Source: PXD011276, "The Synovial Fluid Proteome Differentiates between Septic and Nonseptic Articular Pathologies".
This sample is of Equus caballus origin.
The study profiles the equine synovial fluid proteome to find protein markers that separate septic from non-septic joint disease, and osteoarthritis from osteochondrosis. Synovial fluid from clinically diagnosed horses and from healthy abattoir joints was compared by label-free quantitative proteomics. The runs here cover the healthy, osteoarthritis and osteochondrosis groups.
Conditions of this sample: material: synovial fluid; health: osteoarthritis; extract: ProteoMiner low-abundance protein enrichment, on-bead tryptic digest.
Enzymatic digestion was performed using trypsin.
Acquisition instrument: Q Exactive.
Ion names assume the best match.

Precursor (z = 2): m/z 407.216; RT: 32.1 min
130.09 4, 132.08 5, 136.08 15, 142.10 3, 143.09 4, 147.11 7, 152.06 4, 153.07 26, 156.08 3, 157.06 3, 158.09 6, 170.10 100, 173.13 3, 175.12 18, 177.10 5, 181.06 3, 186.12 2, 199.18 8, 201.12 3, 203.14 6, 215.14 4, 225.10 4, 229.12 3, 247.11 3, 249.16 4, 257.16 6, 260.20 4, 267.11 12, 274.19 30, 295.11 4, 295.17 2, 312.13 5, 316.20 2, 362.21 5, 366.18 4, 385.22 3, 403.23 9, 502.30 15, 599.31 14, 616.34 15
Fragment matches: y1-NH3 158.09, y1 175.12, b2 225.10, y2-NH3 257.16, y2 274.19, y5 2+ 295.17, b3 312.13, y4 502.30
ID: SHSDLVR - fairly confident, 90%
Matched intensity: 23%